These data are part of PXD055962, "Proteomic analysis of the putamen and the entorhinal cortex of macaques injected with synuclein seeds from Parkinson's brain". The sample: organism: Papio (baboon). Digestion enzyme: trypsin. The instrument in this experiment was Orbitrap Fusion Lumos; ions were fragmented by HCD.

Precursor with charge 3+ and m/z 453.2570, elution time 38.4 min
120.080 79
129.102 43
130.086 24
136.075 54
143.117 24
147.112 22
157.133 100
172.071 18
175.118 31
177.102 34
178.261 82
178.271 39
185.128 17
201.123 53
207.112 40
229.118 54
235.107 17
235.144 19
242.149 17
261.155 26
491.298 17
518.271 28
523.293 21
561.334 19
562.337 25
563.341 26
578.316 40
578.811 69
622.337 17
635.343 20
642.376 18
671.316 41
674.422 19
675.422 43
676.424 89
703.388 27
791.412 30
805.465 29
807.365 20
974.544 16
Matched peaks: 147.112 y1 +K | 261.155 y3 +GG | 518.271 y5 +AW | 703.388 y6 +K[Carbamidomethyl] | 974.544 y9 +SAL | 523.293 y10²⁺ +A | 185.128 b2 +AL | 129.102 y1-H2O | 130.086 y1-NH3 | 578.316 y11-H2O²⁺ | 578.811 y11-NH3²⁺ | 635.343 y12-NH3²⁺ | 157.133 a2
Match: ALQASALK[Carbamidomethyl]AWGGK
Estimated confidence: probable
Modifications: carbamidomethylation on K8
Molecular formula: C61H100N18O17
Monoisotopic mass: 1356.7514 Da
Error: -1.6 ppm
Backbone bonds with an ion: 7 of 12
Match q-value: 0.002
Neutral mass: 1356.749 Da